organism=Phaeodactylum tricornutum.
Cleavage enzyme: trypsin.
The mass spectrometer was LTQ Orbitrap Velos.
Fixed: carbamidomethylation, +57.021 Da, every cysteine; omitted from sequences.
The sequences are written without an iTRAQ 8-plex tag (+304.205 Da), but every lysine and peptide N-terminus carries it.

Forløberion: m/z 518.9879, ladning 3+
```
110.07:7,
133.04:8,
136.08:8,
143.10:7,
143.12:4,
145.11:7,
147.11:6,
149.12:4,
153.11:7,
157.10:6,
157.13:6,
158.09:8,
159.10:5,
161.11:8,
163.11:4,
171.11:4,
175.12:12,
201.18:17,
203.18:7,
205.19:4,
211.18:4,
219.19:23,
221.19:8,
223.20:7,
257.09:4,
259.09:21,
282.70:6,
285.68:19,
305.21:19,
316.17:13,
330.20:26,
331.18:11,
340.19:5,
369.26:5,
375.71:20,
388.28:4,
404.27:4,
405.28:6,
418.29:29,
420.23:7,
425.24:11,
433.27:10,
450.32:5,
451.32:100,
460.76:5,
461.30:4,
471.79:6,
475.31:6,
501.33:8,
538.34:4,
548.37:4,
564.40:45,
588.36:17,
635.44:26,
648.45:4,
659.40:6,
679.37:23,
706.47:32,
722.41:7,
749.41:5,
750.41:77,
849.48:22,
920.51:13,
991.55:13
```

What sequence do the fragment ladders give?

Neutral precursor mass: 1553.942 Da, from m/z 518.9879 at charge 3+.

Series: y; read from: C-terminus; start: water plus a proton (19.018):
y1 451.32: +432.30 = K(+304.21)
y2 564.40: +113.08 = L/I
y3 635.44: +71.04 = A
y4 706.47: +71.03 = A
Interval from the last y ion to the full peptide (MH+): 848.48 = residues left unassigned

From a start of one proton (1.007), the b ions read from the N-terminal end:
b1 418.29: +417.28 = L/I with the terminal +304.21
b3 679.37: +261.08 = a gap that may be C(+57.02) + T, or M(+15.99) + N (this step gives no order)
b4 750.41: +71.04 = A
b5 849.48: +99.07 = V
b6 920.51: +71.03 = A
b7 991.55: +71.04 = A
Between the last b ion and the whole peptide (MH+ - H2O): 545.39 = a gap that may be K(+304.21) + L/I (this step gives no order)

The steps fix L[261.08 Da]AVAALK, where a mass stands for residues that they leave open. Read L as L or I.

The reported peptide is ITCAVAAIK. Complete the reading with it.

261.08 = TC(cam) (calculated 261.078)
Whole peptide: calculated 1553.942 Da, measured 1553.942.

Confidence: very high
Fragment ions:
133.04	imm C(cam)
143.12	int AV-CO
171.11	int AV
282.70	y2^2
305.21	cleaved tag
418.29	b1
451.32	y1
501.33	b2-H2O
564.40	y2
635.44	y3
679.37	b3
706.47	y4
722.41	a4
750.41	b4
849.48	b5
920.51	b6
991.55	b7